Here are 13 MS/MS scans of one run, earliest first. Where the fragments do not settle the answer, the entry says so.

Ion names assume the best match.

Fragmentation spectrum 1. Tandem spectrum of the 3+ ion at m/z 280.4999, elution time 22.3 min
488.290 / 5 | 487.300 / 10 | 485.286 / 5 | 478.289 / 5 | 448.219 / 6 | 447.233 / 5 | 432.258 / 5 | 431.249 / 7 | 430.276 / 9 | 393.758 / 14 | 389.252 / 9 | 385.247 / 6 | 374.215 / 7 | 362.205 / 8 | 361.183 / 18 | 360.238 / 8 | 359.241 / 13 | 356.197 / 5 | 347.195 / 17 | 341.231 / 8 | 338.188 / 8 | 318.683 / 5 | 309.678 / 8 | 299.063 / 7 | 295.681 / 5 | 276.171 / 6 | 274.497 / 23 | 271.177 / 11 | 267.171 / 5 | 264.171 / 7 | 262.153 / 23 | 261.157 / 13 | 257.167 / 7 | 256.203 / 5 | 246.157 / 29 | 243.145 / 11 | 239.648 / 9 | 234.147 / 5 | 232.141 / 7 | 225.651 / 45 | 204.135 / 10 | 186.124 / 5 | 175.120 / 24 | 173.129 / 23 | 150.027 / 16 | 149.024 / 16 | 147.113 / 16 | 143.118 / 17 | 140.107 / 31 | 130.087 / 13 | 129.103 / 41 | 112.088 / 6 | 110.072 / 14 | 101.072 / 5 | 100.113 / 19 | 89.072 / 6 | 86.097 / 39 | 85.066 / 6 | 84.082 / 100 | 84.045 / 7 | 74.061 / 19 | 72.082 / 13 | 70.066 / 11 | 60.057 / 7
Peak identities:
84.082: K-NH3 immonium
129.103: y1-H2O
274.497: parent-H2O+++
74.061: y1++
347.195: b6++
147.113: y1
110.072: H immonium
130.087: y1-NH3
261.157: y3
243.145: y3-H2O
204.135: y2
239.648: b3++
362.205: y4
341.231: b2
309.678: b5-H2O++
338.188: b6-H2O++
112.088: R-NH3 immonium
478.289: b3
318.683: b5++
186.124: y2-H2O
Peptide call: RK(prop)HTGGK, high

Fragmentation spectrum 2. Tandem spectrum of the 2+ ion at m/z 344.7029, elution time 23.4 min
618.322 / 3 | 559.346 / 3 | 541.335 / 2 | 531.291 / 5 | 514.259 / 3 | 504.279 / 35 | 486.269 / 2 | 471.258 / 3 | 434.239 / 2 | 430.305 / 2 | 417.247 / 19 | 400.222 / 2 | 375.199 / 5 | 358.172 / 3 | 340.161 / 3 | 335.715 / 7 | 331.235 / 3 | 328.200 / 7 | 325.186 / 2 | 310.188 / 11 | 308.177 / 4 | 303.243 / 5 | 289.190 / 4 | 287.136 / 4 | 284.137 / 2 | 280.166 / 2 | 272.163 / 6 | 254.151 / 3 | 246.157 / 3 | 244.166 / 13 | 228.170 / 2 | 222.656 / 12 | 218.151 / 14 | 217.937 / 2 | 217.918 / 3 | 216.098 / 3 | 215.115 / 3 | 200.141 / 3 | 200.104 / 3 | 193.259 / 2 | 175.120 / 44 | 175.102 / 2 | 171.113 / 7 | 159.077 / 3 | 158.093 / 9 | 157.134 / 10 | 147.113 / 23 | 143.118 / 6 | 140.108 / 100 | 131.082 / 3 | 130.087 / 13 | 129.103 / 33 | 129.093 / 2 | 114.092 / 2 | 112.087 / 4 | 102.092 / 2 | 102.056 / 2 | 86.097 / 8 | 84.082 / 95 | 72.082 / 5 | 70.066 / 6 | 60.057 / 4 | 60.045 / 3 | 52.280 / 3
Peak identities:
84.082: K-NH3 immonium
504.279: y6
129.103: y1-H2O
147.113: y1
417.247: y5
218.151: y2
130.087: y1-NH3
244.166: a2
157.134: a1
328.200: y4-H2O
272.163: b2
287.136: SAGA internal
289.190: y3
200.104: AGA internal
471.258: b5
216.098: SAG internal
60.045: S immonium
200.141: y2-H2O
254.151: b2-H2O
400.222: b4
486.269: y6-H2O
325.186: b3-H2O
Peptide call: K(prop)SAGAAK, high; (prop)-KSAGAAK, very low
Positional isomers that this scan does not fully resolve.

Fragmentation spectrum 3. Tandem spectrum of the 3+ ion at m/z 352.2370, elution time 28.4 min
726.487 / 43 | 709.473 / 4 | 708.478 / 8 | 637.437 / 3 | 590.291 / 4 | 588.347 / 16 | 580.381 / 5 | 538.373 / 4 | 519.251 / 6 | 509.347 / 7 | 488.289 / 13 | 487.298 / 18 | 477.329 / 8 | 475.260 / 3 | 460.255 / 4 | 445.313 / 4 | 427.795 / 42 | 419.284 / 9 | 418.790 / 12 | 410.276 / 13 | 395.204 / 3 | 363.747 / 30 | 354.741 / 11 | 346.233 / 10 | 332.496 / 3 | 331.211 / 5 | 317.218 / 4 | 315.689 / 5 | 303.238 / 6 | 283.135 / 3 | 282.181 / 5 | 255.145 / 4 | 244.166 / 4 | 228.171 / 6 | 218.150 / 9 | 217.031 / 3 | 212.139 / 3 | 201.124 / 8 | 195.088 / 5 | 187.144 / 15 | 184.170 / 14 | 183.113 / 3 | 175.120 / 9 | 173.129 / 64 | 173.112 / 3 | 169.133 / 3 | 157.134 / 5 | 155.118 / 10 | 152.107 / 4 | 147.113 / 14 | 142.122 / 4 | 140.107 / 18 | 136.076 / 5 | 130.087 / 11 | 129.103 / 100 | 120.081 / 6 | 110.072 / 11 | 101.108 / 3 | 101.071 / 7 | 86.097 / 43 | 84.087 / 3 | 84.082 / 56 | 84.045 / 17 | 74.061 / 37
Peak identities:
129.103: y1-H2O
173.129: a2
84.082: K-NH3 immonium
726.487: y6
427.795: y7++
74.061: y1++
363.747: y6++
147.113: y1
410.276: b7-H2O++
130.087: y1-NH3
346.233: parent-H2O+++
419.284: b7++
218.150: y2
201.124: b2
477.329: y8++
509.347: VKPK(prop) internal
580.381: PK(prop)KVA internal
317.218: y3
445.313: y4
538.373: KPK(prop)K internal
101.108: K immonium
183.113: b2-H2O
Peptide call: TVKPK(prop)KVAK, high

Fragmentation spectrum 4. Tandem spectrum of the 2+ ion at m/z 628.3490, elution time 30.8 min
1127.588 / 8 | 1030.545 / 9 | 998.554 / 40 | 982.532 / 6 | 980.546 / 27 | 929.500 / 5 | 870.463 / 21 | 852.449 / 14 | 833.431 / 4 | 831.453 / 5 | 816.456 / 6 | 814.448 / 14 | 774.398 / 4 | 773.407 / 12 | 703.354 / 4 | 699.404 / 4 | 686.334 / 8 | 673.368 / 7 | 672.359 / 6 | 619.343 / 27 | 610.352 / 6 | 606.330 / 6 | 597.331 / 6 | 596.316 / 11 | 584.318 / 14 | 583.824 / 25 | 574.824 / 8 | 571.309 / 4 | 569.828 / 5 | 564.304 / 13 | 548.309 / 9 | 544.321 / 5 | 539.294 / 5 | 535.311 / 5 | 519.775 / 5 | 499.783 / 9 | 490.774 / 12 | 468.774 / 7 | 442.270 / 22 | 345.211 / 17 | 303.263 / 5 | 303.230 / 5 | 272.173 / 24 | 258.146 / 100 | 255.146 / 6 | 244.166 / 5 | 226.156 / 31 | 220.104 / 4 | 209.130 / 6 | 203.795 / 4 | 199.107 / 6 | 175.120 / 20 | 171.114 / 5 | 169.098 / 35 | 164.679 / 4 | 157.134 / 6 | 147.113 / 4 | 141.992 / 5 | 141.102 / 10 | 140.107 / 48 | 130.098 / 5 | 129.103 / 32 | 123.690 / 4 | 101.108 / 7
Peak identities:
258.146: y3
998.554: b8
169.098: PA internal
226.156: b2
619.343: parent-H2O++
980.546: b8-H2O
583.824: b10++
442.270: EK(prop)K internal
870.463: b7
852.449: b7-H2O
564.304: y10++
490.774: b8-H2O++
141.102: PA-CO internal
499.783: b8++
1030.545: y9
548.309: b9++
686.334: b6
1127.588: y10
574.824: b10-H2O++
101.108: a1
199.107: PT internal
209.130: b2-NH3
171.114: PT-CO internal
539.294: b9-H2O++
929.500: y8
699.404: y6
571.309: EEK(prop)K internal
Peptide call: KPTTEEK(prop)KPAA, low; KPTTEEKK(prop)PAA, low
Positional isomers that this scan does not fully resolve.

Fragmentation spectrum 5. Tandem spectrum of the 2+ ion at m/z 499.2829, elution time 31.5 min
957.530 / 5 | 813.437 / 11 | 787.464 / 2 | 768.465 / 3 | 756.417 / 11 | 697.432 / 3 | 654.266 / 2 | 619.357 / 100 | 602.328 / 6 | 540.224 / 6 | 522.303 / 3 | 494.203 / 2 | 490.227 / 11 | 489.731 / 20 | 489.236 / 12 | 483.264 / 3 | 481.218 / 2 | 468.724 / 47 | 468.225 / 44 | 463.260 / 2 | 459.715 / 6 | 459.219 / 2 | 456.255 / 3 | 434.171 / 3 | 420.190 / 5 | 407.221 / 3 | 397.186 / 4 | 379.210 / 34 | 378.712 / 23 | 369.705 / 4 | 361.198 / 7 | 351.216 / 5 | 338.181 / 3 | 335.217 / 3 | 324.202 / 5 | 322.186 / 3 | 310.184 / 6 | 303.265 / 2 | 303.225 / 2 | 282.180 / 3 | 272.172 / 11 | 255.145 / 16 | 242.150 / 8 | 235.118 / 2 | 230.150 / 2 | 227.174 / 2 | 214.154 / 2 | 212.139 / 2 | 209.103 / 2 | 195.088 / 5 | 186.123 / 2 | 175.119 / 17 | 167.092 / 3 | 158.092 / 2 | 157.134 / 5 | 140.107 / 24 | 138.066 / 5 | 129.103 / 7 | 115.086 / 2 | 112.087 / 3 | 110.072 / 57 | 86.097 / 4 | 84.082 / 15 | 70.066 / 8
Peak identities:
619.357: y4
110.072: H immonium
379.210: b3
378.712: y5++
175.119: y1
756.417: y5
813.437: y6
70.066: P immonium
242.150: b2
361.198: b3-H2O
310.184: y4++
602.328: y4-NH3
195.088: GH internal
351.216: a3
157.134: a1
282.180: PK(prop) internal
407.221: y6++
338.181: y2
167.092: GH-CO internal
112.087: R-NH3 immonium
522.303: y3
322.186: b5-NH3++
158.092: y1-NH3
214.154: a2
235.118: HP internal
Peptide call: K(prop)GHPK(prop)YR, high

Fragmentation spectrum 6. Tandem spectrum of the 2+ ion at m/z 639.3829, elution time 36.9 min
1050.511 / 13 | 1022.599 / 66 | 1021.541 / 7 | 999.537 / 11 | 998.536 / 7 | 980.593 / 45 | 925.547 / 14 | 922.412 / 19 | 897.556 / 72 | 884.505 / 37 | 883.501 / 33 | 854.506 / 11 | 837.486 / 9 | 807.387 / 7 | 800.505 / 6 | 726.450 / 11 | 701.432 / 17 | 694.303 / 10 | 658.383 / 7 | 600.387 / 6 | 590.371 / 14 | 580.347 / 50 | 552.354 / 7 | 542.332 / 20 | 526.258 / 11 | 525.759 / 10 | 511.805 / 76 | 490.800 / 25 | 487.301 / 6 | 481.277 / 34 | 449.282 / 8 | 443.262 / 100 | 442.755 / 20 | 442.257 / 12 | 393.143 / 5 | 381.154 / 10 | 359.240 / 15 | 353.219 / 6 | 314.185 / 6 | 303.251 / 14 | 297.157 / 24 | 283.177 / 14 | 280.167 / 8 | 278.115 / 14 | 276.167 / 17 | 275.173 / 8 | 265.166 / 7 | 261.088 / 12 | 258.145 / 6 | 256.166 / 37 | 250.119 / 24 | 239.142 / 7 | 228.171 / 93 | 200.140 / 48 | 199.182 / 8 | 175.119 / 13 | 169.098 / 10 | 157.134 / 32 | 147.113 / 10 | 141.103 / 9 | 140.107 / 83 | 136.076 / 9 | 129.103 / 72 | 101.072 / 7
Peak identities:
443.262: y4
228.171: a2
511.805: y9++
129.103: y1-H2O
1022.599: y9
580.347: PAQK(prop)V internal
256.166: b2
481.277: PAQK(prop) internal
157.134: a1
297.157: PAQ internal
542.332: y5
925.547: y8
854.506: y7
726.450: y6
147.113: y1
837.486: y7-NH3
275.173: y2
101.072: Q immonium
239.142: b2-NH3
258.145: y2-NH3
353.219: b3
Peptide call: K(prop)APAQK(prop)VPAQK, high

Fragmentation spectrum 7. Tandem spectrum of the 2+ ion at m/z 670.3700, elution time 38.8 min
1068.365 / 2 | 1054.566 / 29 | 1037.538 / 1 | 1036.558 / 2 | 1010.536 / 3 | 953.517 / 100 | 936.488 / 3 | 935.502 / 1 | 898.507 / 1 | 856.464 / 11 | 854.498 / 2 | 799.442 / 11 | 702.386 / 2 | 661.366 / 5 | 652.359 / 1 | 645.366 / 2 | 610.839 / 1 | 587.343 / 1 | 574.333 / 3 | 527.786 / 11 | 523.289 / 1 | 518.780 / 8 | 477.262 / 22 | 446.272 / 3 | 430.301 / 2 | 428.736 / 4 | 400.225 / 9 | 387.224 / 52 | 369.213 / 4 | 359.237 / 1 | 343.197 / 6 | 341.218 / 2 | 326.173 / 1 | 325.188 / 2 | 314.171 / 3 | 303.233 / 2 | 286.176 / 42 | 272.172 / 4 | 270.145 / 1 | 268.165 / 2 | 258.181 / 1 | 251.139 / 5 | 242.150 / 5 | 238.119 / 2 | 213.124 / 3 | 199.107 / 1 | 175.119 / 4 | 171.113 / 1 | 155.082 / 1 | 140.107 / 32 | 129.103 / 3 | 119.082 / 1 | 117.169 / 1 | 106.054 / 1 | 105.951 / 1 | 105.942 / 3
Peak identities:
953.517: y10
387.224: b3
286.176: b2
1054.566: y11
477.262: y10++
799.442: y8
527.786: y11++
856.464: y9
400.225: y8++
518.780: y11-H2O++
661.366: parent-H2O++
369.213: b3-H2O
428.736: y9++
175.119: y1
936.488: y10-NH3
574.333: y5
446.272: y4
702.386: y7
1036.558: y11-H2O
268.165: b2-H2O
645.366: y6
258.181: a2
155.082: PG internal
1037.538: y11-NH3
523.289: b5-H2O
199.107: TP internal
171.113: TP-CO internal
359.237: y3
935.502: y10-H2O
610.839: y12-H2O++
Peptide call: TK(prop)TPGPGAQSALR, high

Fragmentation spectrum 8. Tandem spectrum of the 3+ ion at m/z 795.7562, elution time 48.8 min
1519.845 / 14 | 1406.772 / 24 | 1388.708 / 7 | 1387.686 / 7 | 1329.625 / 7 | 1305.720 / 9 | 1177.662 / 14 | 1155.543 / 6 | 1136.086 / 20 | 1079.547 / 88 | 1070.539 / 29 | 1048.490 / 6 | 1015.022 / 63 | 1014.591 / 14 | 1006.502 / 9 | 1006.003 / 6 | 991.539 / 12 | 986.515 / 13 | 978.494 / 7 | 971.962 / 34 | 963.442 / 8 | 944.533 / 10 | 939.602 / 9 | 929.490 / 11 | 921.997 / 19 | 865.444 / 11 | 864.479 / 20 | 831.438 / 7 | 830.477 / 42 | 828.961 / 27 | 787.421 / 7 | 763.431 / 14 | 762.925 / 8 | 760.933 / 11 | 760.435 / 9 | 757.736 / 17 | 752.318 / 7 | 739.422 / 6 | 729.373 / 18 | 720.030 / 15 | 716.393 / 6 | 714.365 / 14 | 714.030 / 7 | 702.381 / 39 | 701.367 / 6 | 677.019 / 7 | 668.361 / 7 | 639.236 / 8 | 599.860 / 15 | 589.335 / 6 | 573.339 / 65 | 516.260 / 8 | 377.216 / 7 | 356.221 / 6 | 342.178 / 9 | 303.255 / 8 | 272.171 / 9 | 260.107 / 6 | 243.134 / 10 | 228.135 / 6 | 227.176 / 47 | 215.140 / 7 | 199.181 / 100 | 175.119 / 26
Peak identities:
199.181: a2
1079.547: b10
573.339: y5
1015.022: y17++
227.176: b2
830.477: y7
702.381: y6
1070.539: y18-H2O++
828.961: y13++
175.119: y1
1406.772: y11
864.479: y14++
1136.086: y19++
921.997: y15++
720.030: y18+++
1519.845: y12
1014.591: y8
1177.662: y9
986.515: y16++
760.933: y12++ iso1
243.134: LE internal
760.435: y12++
1305.720: y10
1006.502: y17-NH3++
978.494: b9
377.216: y3
215.140: LT internal
677.019: y17+++
356.221: b3
589.335: y9++
Peptide call: LLEGEDAHLTQYK(prop)KEPVTTR as its M+1 isotope, high

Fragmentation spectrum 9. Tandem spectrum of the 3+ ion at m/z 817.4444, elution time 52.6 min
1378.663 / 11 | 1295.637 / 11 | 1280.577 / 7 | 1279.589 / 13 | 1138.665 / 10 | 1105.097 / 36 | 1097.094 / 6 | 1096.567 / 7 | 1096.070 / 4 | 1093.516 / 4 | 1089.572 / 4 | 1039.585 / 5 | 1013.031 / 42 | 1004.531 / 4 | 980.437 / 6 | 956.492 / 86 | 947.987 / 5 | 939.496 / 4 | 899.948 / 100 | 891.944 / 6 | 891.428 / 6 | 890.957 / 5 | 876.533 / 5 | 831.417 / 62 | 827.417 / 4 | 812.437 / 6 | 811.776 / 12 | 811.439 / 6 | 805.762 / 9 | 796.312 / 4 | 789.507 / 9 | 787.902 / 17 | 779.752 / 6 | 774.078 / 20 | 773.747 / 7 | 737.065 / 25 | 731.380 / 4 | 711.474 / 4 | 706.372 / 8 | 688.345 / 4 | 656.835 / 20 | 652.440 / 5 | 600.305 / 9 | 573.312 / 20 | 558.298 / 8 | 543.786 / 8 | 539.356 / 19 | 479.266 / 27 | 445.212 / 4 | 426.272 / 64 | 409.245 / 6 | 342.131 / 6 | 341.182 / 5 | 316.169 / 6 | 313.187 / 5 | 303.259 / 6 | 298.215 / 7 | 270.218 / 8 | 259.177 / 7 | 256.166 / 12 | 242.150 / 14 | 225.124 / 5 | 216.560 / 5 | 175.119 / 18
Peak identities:
899.948: y15++
956.492: y16++
426.272: b3
831.417: y14++
1013.031: y17++
1105.097: y18++
479.266: y8++
737.065: y18+++
656.835: y11++
573.312: y5
539.356: b4
175.119: y1
787.902: y13++
242.150: b2
811.776: parent-NH3+++
1295.637: y11-NH3
1138.665: b9
789.507: b6
543.786: y9++
706.372: y12++
270.218: K(prop)I-CO internal
298.215: K(prop)I internal
891.428: y15-NH3++
779.752: y19+++
811.439: parent-H2O+++
409.245: b3-NH3
225.124: b2-NH3
313.187: QK(prop) internal
652.440: b5
876.533: b7
688.345: y6
827.417: y7-NH3
Peptide call: LQK(prop)ILHSYVPEEIRDGNQVR, high

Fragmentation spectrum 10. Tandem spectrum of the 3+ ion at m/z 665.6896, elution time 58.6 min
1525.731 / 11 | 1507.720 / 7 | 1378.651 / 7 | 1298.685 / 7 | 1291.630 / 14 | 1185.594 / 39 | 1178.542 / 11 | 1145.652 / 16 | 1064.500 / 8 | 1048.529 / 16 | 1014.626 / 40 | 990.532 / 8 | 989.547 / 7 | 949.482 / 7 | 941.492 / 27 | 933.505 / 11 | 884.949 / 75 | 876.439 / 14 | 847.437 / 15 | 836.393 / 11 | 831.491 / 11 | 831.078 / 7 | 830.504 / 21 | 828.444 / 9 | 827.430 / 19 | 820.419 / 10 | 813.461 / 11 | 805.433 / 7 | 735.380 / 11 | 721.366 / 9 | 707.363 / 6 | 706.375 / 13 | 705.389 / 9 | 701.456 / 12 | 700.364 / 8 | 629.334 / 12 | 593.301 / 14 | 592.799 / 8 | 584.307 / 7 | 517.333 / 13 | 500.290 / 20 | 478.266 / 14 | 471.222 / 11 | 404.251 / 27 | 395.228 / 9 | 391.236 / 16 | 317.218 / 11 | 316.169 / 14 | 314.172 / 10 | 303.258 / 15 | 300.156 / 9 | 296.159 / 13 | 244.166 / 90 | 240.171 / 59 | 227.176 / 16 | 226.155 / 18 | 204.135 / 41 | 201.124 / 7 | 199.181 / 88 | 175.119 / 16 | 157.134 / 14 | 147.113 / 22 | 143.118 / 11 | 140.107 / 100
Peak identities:
244.166: y2
199.181: a2
884.949: y15++
1185.594: y10
941.492: y16++
147.113: y1
827.430: y14++
226.155: y2-H2O
1048.529: y9
391.236: y3
227.176: b2
478.266: y4
593.301: y10++
735.380: y13++
471.222: DK(prop)NG internal
933.505: y8
820.419: y7
705.389: y6
300.156: DK(prop) internal
201.124: IS internal
1298.685: y11
Peptide call: IIDK(prop)NGIHDLDNISFPK, high

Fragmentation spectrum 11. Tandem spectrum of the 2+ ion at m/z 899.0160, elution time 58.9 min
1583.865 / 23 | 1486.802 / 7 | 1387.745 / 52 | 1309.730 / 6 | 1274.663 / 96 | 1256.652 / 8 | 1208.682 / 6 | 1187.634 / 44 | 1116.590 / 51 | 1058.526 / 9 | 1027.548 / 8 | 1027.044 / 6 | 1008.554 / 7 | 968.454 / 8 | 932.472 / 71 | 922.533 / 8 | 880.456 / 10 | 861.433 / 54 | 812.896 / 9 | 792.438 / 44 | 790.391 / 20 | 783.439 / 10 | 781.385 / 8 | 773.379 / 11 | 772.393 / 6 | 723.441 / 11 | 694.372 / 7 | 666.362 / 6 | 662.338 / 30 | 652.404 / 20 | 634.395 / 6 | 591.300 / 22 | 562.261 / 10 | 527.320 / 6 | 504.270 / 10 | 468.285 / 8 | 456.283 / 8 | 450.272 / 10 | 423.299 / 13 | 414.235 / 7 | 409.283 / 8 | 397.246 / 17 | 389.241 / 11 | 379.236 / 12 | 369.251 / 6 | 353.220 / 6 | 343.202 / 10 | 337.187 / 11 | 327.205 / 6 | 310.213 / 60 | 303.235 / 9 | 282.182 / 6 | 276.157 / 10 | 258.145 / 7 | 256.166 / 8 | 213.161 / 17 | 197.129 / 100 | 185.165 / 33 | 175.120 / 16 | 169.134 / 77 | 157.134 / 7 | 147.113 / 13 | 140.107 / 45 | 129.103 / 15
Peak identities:
197.129: VP internal
1274.663: y12
169.134: VP-CO internal
932.472: y9
310.213: b3
861.433: y8
1387.745: y13
1116.590: y10
792.438: y15++
1187.634: y11
185.165: a2
662.338: y6
1583.865: y15
591.300: y5
652.404: PVLSAK(prop) internal
790.391: y7
213.161: b2
397.246: PVLS internal
129.103: y1-H2O
147.113: y1
389.241: y3
276.157: y2
783.439: y15-H2O++
504.270: y4
456.283: LSAK(prop) internal
256.166: AK(prop) internal
409.283: b4
1256.652: y12-H2O
468.285: PVLSA internal
414.235: SAK(prop)A internal
694.372: y13++
258.145: y2-H2O
772.393: y7-H2O
327.205: AK(prop)A internal
Peptide call: LVPVLSAK(prop)AAQASDLEK as its M+1 isotope, high

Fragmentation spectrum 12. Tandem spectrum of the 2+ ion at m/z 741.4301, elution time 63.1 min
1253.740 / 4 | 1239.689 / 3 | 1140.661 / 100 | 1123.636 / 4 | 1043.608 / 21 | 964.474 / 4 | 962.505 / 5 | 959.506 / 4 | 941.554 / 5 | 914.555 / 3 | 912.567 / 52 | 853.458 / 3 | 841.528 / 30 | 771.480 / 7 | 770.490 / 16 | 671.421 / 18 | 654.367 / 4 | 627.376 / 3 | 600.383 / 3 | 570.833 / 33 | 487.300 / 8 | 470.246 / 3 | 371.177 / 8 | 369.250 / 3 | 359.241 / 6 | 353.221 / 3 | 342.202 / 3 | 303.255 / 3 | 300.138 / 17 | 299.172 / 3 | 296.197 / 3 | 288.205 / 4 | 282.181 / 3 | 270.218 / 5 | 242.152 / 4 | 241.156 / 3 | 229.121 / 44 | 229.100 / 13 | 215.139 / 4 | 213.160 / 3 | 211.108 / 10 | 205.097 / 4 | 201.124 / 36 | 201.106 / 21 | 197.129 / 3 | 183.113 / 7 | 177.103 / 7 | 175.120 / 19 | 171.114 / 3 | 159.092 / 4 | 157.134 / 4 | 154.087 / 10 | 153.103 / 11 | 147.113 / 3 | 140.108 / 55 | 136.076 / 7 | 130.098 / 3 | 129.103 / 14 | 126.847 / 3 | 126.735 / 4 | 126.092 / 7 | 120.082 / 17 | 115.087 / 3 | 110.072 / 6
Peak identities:
1140.661: y10
912.567: y8
229.121: b2
201.124: a2
570.833: y10++
841.528: y7
201.106: PM-CO internal
1043.608: y9
175.120: y1
671.421: y5
300.138: PMA internal
770.490: y6
229.100: PM internal
211.108: b2-H2O
371.177: PMAA internal
487.300: y4
359.241: y3
654.367: PMAAVK(prop) internal
288.205: y2
1253.740: y11
242.152: AAV internal
470.246: PMAAV internal
342.202: b3
213.160: VI internal
171.114: AV internal
627.376: y11++
Peptide call: EVIPMAAVK(prop)QALR, high

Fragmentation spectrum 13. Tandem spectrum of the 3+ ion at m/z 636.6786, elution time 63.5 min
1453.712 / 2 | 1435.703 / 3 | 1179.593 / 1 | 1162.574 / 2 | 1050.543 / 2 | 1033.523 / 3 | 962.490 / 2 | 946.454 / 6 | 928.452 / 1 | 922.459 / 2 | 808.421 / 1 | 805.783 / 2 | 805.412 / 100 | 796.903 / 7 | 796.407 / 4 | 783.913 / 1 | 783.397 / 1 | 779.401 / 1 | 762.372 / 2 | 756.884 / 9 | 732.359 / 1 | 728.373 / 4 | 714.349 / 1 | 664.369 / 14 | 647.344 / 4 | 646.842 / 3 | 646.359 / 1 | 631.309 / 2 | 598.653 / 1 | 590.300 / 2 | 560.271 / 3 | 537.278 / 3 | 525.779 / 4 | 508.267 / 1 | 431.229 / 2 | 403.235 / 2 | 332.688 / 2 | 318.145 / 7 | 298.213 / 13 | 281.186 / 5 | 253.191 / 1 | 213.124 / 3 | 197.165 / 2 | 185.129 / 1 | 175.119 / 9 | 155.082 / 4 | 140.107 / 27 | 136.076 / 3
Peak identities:
805.412: y13++
664.369: y4
298.213: b2
756.884: y12++
175.119: y1
318.145: PGY internal
796.903: y13-NH3++
281.186: b2-NH3
647.344: y4-NH3
155.082: PG internal
796.407: y13-H2O++
728.373: y11++
525.779: y8++
537.278: y13+++
560.271: PGYLE internal
1033.523: y8-NH3
136.076: Y immonium
646.842: y10++
431.229: PGYL internal
1162.574: y9-NH3
631.309: PGYLEA internal
590.300: y9++
762.372: y5-NH3
962.490: y7-NH3
332.688: y4++
1050.543: y8
598.653: y14+++
779.401: y5
1179.593: y9
646.359: y4-H2O
Peptide call: LK(prop)PGYLEATVDWFRR as its M+1 isotope, high

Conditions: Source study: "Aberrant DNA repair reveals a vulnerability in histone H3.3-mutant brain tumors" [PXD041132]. Sample: Homo sapiens. The sample: strain: U2OS; material: cells (histone gel bands from total extract). The protease here was trypsin. Instrument used: Q Exactive HF. Fragmentation used: HCD.